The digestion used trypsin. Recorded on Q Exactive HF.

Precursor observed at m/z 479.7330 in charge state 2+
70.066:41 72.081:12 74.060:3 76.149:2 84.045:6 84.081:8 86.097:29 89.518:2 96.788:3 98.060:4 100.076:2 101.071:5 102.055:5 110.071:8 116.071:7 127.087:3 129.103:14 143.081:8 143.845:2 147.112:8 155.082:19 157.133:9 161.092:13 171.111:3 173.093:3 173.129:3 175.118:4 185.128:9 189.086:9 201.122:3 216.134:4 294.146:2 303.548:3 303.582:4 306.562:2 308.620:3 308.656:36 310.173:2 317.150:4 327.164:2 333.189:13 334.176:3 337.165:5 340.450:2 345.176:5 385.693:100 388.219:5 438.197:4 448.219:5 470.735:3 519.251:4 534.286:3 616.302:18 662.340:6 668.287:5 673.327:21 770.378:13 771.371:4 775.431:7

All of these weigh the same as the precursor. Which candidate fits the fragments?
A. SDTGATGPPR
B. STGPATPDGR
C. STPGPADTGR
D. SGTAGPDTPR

It is C, STPGPADTGR. A count of matched b and y ions gives 1 for A, 6 for B, 11 for C and 2 for D.

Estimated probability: 0.99
Fragment ions: {"175.118": "y1 +R", "333.189": "y3 +TG", "448.219": "y4 +D", "519.251": "y5 +A", "616.302": "y6 +P", "308.656": "y6²⁺", "673.327": "y7 +G", "337.165": "y7²⁺", "770.378": "y8 +P", "385.693": "y8²⁺", "189.086": "b2 +ST", "161.092": "a2", "470.735": "p-H2O²⁺", "127.087": "int. PG-CO", "155.082": "int. PG", "438.197": "int. PGPAD", "70.066": "imm P", "74.060": "imm T"}